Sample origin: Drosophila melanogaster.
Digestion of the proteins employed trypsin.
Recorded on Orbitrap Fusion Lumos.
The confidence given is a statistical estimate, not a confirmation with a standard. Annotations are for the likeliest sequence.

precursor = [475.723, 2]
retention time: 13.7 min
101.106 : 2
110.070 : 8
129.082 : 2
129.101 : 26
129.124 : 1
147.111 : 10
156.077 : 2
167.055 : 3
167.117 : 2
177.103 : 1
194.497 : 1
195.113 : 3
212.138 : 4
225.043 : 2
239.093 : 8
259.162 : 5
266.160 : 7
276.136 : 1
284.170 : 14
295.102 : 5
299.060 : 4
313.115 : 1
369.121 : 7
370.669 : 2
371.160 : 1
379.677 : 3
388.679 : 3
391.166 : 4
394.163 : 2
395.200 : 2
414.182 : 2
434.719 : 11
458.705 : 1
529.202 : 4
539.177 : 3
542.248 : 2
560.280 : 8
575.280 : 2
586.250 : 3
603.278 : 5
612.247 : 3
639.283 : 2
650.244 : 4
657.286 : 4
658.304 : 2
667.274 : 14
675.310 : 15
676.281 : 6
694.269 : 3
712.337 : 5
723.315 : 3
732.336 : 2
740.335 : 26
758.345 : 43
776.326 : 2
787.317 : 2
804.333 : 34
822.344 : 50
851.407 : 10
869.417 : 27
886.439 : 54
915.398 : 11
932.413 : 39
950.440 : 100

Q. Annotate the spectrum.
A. 147.11 y(1) +K; 284.17 y(2) +H; 560.28 y(4) +FE; 675.31 y(5) +D; 822.34 y(6) +M(ox); 276.14 b(2) +KM(ox); 391.17 b(3) +D; 667.27 b(5) +FE; 804.33 b(6) +H; 129.10 y(1)-H2O; 266.16 y(2)-H2O; 395.20 y(3)-H2O; 758.35 y(6)-CH4SO; 212.14 b(2)-CH4SO; 603.28 b(5)-CH4SO; 650.24 b(5)-NH3; 740.34 b(6)-CH4SO; 787.32 b(6)-NH3; 394.16 b(6)-NH3²⁺; 101.11 a(1); 639.28 a(5); 950.44 precursor; 529.20 internal-DFEH; 539.18 internal-M(ox)DFE; 110.07 imm. H

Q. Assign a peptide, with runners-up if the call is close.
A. KM(ox)DFEHK
Estimated confidence: 99%